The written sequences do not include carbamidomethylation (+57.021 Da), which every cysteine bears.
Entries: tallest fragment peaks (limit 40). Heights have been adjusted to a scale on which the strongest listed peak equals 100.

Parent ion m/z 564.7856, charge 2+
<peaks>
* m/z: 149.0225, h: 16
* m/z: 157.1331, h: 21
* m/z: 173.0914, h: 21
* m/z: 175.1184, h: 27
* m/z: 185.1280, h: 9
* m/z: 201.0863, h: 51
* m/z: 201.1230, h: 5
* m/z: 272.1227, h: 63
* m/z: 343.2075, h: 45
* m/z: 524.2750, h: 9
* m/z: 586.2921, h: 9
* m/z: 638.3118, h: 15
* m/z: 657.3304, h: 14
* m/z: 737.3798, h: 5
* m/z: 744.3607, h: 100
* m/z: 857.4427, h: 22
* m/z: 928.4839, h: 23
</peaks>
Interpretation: AEAISAQDPAR - confident
Modifications: none | Elemental formula: C46H77N15O18 | Calculated monoisotopic mass: 1127.5571 Da | Precursor error: -0.4 ppm | Explained intensity: 90% | Cleavages seen: 7 of 10 | Measured neutral mass: 1127.557 Da | Stretches of unproven order: A1-E2, Q7-D8, P9-A10
Ion assignments:
175.1184  y1
343.2075  y3
586.2921  y5
657.3304  y6
744.3607  y7
857.4427  y8
928.4839  y9
201.0863  b2
272.1227  b3
173.0914  a2
157.1331  internal-AI-CO
185.1280  internal-AI
201.1230  internal-IS

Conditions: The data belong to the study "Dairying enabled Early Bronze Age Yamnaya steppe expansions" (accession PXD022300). The sample: organism: Homo sapiens; material: dental calculus (ancient). Enzyme: trypsin. These spectra were measured on Q Exactive HF.